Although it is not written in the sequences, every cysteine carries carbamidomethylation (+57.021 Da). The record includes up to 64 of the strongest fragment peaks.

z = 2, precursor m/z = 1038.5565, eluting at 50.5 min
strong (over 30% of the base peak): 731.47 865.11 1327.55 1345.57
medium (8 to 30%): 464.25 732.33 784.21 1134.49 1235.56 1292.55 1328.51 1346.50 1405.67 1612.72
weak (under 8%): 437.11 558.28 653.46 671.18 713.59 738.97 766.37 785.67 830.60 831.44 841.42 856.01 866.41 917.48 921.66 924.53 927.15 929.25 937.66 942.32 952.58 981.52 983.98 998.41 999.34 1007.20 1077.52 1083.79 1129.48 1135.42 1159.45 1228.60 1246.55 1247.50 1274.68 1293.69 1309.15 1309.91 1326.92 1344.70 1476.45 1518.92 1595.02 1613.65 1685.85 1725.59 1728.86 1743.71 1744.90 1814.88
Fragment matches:
464.25 → y4
558.28 → b5
653.46 → b6-H2O
731.47 → y7
732.33 → y7 iso1
766.37 → b7-H2O
784.21 → b7
830.60 → y8
831.44 → y8 iso1
841.42 → b8
865.11 → y17++
917.48 → y9
921.66 → y18++
924.53 → b9-H2O
981.52 → b10-H2O
1077.52 → y10
1134.49 → y11
1135.42 → y11 iso1
1159.45 → b11
1228.60 → b12-H2O
1235.56 → y12
1246.55 → b12
1247.50 → b12 iso1
1274.68 → y13-H2O
1292.55 → y13
1293.69 → y13 iso1
1327.55 → b13-H2O
1328.51 → b13-H2O iso1
1345.57 → b13
1346.50 → b13 iso1
1405.67 → y14
1518.92 → y15
1595.02 → b16-H2O
1612.72 → b16
1613.65 → b16 iso1
1728.86 → y17
1743.71 → b17
1744.90 → b17 iso1
1814.88 → b18
First choice: SFIPLLIGTGCSVPGIMASR
Conf.: secure, 99%
Mass error: +3.7 ppm; Intensity explained: 85%; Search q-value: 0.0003

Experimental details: The study covers Acetobacterium wieringae and Anaerotignum neopropionicum DSM 3847. Protease for the digest: trypsin. Instrument: LTQ Orbitrap; fragmentation: CID. Fragment tolerance: 0.5 m/z.